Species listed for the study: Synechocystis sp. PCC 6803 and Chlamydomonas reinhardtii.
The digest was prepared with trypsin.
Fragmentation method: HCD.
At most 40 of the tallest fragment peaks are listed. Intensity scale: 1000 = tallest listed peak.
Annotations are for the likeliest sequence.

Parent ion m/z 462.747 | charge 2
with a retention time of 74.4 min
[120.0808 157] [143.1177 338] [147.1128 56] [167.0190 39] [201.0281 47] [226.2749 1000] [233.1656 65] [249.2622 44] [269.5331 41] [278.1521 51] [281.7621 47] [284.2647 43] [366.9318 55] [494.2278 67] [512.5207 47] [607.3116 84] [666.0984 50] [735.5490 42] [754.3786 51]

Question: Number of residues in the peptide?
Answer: 8 residues long.

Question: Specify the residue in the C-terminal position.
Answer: That is lysine (K).

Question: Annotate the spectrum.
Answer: a2 143.1177, imm(F) 120.0808, y5 607.3116, y4 494.2278, y1 147.1128, y2 278.1521, y6 754.3786

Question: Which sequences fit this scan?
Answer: GIFLTDMK
Probability correct: 99%

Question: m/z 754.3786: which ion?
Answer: For m/z 754.3786, the assignment is y6: the last 6 residues (FLTDMK), charge 1+.